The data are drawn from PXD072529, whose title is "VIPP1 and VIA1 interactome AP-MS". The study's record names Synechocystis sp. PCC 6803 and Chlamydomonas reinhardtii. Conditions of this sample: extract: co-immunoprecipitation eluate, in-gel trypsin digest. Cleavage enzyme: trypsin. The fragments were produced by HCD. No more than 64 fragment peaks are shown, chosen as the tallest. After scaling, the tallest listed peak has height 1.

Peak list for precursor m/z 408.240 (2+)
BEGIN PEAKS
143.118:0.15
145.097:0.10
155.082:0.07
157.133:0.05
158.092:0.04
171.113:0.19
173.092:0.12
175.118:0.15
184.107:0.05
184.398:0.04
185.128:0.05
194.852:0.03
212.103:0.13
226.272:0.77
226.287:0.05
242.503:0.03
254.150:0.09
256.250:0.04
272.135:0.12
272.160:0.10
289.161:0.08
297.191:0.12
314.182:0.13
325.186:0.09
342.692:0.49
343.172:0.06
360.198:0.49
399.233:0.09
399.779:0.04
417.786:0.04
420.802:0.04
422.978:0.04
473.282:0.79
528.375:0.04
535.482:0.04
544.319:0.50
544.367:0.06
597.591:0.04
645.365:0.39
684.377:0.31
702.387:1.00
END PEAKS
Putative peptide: LGTALANR (firm)
Formula: C34H62N12O11 | Backbone bonds with an ion: 7 of 7 | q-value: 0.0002 | Organism: Chlamydomonas reinhardtii | Observed mass: 814.465 Da | Order not fixed by the main ion series: none
Fragment ions:
- y(1), 175.118
- y(2), 289.161
- y(3), 360.198
- y(4), 473.282
- y(5), 544.319
- y(6), 645.365
- y(7), 702.387
- b(2), 171.113
- b(3), 272.160
- y(1)-NH3, 158.092
- y(2)-NH3, 272.135
- y(3)-NH3, 343.172
- y(6)-H2O^2+, 314.182
- y(7)-H2O, 684.377
- y(7)-H2O^2+, 342.692
- b(3)-H2O, 254.150
- b(4)-H2O, 325.186
- a(2), 143.118
- precursor-H2O^2+, 399.233
- int TA-CO, 145.097
- int TA-H2O, 155.082
- int AL-CO, 157.133
- int TA, 173.092
- int AL, 185.128